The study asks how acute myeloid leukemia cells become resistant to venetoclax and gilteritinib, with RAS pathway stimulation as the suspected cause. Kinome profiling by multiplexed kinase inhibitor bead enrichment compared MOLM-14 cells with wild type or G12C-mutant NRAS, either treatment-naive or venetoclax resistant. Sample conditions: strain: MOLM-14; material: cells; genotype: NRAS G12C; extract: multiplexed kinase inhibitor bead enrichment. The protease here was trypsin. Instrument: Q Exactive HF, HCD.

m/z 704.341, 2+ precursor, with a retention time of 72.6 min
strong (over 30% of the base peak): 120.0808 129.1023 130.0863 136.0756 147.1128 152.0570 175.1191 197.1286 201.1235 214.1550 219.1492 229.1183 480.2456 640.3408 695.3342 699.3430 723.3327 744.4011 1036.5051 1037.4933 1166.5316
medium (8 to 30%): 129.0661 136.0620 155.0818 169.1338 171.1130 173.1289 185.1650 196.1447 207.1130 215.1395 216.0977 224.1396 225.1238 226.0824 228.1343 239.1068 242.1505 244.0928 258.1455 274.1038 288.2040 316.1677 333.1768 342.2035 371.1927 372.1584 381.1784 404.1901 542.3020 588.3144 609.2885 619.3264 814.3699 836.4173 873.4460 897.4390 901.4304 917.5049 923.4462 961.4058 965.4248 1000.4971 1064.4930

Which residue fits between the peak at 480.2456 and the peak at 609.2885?
Gap of 129.0429 observed, consistent with residue mass 129.0426 for glutamate (E).

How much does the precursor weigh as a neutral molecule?
M = (m/z − 1.00728) × 2 = 1406.667 Da.

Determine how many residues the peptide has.
It contains 12 residues.

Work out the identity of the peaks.
mz,ion
147.1128,y1 +K
333.1768,y3 +GE
480.2456,y4 +F
609.2885,y5 +E
723.3327,y6 +N
836.4173,y7 +L
923.4462,y8 +S
1037.4933,y9 +N
1166.5316,y10 +E
242.1505,b2 +QL
371.1927,b3 +E
129.1023,y1-H2O
130.0863,y1-NH3
258.1455,y2-H2O
224.1396,b2-H2O
225.1238,b2-NH3
214.1550,a2
695.3342,p-H2O^2
120.0808,F immonium

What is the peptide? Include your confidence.
* QLENSLNEFGEK | confident, 99%

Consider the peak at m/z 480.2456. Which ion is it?
m/z 480.2456 is identified as y4, representing the last 4 residues (FGEK), charge 1+.

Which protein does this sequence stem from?
Threonine--tRNA ligase 1, cytoplasmic (TARS1, P26639), residues 518 to 529.

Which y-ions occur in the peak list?
y1, y3, y4, y5, y6, y7, y8, y9 and y10.

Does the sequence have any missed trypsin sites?
None were missed.